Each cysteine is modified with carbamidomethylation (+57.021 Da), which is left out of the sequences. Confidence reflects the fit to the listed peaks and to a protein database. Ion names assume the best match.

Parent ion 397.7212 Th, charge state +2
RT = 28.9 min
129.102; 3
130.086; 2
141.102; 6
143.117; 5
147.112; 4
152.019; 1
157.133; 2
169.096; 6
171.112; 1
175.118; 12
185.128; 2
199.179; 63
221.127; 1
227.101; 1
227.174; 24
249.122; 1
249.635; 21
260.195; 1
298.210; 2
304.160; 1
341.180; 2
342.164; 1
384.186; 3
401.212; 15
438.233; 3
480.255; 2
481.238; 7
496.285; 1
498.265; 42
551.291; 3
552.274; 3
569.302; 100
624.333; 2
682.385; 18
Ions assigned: -
Proposed sequence: no reliable match
Neutral mass: 793.428 Da

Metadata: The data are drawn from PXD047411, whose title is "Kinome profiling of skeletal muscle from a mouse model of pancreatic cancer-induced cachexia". Sample: Mus musculus. Sample conditions: strain: C57BL/6J; material: quadriceps muscle; extract: multiplexed kinase inhibitor bead enrichment. The proteins were cleaved with trypsin. Acquired on Q Exactive HF with HCD.